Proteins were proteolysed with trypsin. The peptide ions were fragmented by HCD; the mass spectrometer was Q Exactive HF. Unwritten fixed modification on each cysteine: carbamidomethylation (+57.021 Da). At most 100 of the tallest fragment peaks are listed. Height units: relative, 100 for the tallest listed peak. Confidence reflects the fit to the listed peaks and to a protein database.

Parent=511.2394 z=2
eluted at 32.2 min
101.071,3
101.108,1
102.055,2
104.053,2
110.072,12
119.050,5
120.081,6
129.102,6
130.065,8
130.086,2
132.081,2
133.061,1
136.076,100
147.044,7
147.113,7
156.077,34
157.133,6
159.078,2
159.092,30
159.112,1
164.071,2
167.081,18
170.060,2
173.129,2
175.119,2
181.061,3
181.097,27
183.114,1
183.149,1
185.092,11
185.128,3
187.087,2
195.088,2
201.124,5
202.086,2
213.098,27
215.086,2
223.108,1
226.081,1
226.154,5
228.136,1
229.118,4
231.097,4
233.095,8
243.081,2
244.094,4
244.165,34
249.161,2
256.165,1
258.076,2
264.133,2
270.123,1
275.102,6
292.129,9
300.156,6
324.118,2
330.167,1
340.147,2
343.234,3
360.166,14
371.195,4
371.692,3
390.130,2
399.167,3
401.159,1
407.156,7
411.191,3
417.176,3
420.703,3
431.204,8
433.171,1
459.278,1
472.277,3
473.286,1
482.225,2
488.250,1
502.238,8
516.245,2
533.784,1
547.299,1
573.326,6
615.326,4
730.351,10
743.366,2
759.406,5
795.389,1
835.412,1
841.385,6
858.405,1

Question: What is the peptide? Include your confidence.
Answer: YQDLAAFGH
Confidence: 99%
Runners-up: none found

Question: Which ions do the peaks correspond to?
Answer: 136.076 imm(Y), 156.077 y(1), 213.098 y(2), 360.166 y(3), 110.072 imm(H), 730.351 y(7), 292.129 b(2), 502.238 y(5), 431.204 y(4), 407.156 b(3), 120.081 imm(F), 300.156 internal-DLA, 275.102 b(2)-NH3, 841.385 y(8)-NH3, 157.133 internal-LA-CO, 201.124 internal-DL-CO, 229.118 internal-DL, 615.326 y(6), 244.094 internal-QD, 371.195 internal-DLAA, 420.703 y(8)-H2O++, 101.071 imm(Q), 185.128 internal-LA, 195.088 y(2)-H2O, 390.130 b(3)-NH3, 264.133 a(2), 858.405 y(8), 256.165 internal-LAA

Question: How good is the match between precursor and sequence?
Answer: The calculated m/z comes out at 511.2405, for an error of -2.2 ppm.

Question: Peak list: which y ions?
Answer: y1, y2, y3, y4, y5, y6, y7 and y8.

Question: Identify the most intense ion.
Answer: Identity of m/z 136.076: imm(Y) - the immonium ion of tyrosine.